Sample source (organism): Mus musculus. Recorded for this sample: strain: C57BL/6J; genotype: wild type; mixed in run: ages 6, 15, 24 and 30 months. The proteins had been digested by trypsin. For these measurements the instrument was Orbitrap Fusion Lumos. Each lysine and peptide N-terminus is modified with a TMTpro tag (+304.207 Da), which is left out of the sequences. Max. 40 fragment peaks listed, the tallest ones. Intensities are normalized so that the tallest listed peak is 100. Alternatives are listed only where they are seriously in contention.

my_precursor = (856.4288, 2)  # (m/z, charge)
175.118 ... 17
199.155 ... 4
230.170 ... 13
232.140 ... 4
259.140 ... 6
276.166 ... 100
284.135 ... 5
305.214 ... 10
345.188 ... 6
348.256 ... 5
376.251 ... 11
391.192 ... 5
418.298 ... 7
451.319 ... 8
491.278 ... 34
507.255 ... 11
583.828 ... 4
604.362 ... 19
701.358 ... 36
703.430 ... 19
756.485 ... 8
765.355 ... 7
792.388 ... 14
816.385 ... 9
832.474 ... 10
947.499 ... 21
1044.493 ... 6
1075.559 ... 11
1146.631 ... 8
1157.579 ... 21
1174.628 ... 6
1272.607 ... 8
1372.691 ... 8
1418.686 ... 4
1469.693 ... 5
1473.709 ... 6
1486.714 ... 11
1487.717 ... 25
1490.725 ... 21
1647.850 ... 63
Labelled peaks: y1 +R = 175.118, y2 +T = 276.166, y3 +D = 391.192, y6 +QVM(ox) = 765.355, b1 +A = 376.251, b2 +D = 491.278, b3 +I = 604.362, b4 +V = 703.430, b5 +E = 832.474, b6 +N(deam) = 947.499, b7 +Q = 1075.559, b8 +V = 1174.628, y2-NH3 = 259.140, y6-CH4SO = 701.358, y7-CH4SO = 816.385, y9-CH4SO = 1044.493, y10-CH4SO = 1157.579, y11-CH4SO = 1272.607, b10-CH4SO = 1372.691, b10-H2O = 1418.686, a1 = 348.256, a8 = 1146.631, tag ion = 305.214
Candidate: ADIVEN(deam)QVM(ox)DTR (99%)
Molecular formula: C64[13C]7H119N17[15N]2O27S | Theoretical neutral mass: 1710.8419 Da | Precursor mass error: +0.7 ppm | Explained intensity: 64% | Bonds covered: 11 of 11 | Measured neutral mass: 1710.843 Da | Order not fixed by the main ion series: none